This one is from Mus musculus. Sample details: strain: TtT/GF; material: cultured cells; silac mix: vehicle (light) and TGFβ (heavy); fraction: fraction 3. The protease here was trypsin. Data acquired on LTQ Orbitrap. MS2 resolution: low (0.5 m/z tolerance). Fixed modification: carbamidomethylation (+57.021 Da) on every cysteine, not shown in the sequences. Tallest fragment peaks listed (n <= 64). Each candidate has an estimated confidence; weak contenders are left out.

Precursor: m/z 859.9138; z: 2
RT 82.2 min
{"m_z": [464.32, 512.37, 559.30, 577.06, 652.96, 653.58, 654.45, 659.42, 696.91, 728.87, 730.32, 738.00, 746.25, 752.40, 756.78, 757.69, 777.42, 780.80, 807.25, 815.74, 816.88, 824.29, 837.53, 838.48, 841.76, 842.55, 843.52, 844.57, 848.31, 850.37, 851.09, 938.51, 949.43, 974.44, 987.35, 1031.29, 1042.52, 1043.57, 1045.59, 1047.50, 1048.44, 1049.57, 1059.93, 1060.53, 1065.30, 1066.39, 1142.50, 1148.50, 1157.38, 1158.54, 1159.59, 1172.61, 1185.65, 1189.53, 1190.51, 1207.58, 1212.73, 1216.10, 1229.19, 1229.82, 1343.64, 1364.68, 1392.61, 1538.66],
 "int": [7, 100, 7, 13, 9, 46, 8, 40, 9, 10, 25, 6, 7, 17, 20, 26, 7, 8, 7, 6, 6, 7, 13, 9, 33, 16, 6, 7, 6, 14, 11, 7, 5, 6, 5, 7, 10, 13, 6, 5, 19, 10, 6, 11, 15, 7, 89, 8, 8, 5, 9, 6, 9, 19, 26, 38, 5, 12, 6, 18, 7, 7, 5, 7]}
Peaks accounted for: 512.37 [y(4)]; 659.42 [y(5)]; 730.32 [y(6)]; 1045.59 [y(8)]; 1142.50 [y(9)]; 1229.82 [y(10)]; 1343.64 [y(11)]; 728.87 [y(12)(2+)]; 577.06 [b(5)]; 1060.53 [b(9)]; 1207.58 [b(10)]; 1538.66 [b(13)]; 1212.73 [y(10)-NH3]; 559.30 [b(5)-H2O]; 1042.52 [b(9)-H2O]; 1043.57 [b(9)-NH3]; 1189.53 [b(10)-H2O]; 1190.51 [b(10)-NH3]; 851.09 [p-H2O(2+)]
Interpretation: FDLNSPWEAFPAYR[Label:13C(6)]
Probability: 99%
Modified residues: a heavy SILAC label on R14
Elemental formula: C76[13C]6H109N19O22
Precursor mass error: -3.8 ppm
Share of listed intensity explained: 49%
Backbone bonds with an ion: 9 of 13
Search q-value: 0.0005
Protein's organism: Mus musculus